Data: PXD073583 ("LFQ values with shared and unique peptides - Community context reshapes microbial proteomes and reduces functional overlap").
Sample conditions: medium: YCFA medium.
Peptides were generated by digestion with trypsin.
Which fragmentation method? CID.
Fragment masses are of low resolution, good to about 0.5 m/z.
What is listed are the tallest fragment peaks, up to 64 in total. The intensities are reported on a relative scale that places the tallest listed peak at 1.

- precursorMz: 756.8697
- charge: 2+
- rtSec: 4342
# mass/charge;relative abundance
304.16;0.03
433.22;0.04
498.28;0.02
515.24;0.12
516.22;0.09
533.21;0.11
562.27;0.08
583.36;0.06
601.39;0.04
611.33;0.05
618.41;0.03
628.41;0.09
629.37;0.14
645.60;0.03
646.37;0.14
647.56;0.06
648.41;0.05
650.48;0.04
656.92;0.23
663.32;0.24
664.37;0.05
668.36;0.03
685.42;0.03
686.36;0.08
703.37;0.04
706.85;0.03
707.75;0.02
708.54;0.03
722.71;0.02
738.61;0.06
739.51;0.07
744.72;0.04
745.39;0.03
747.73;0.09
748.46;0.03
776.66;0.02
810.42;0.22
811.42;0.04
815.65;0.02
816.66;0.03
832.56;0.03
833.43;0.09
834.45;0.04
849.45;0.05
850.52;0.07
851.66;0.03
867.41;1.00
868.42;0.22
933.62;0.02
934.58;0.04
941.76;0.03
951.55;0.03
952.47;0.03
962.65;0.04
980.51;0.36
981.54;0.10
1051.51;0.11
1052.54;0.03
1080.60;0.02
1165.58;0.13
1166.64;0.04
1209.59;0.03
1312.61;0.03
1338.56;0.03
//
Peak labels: y2 304.16 | y3 433.22 | y4 562.27 | y5 663.32 | y6 810.42 | y7 867.41 | y8 980.51 | y9 1051.51 | y10 1165.58 | y10^2 583.36 | y11 1312.61 | y11^2 656.92 | b5 533.21 | b6 646.37 | b7 703.37 | b8 850.52 | b9 951.55 | b10 1080.60 | b11 1209.59 | b12 1338.56 | y7-18 849.45 | b5-18 515.24 | b6-18 628.41 | b6-17 629.37 | b7-18 685.42 | b7-17 686.36 | b8-18 832.56 | b8-17 833.43 | b9-18 933.62 | b9-17 934.58 | a6 618.41 | prec-18^2 747.73 | b6 M+1 647.56 | y5 M+1 664.37 | y6 M+1 811.42 | b8-17 M+1 834.45 | b8 M+1 851.66 | y7 M+1 868.42 | y8 M+1 981.54 | y10 M+1 1166.64
Possible peptides:
  SLFNALGFTEEER: 99%
Theoretical neutral mass: 1511.7256 Da
Mass error: -0.5 ppm
Explained intensity: 83%
Bond coverage: 11 of 12
Protein match: Dihydroxy-acid dehydratase (ilvD, A0A1M5PMW5)
Order taken from the database: S1-L2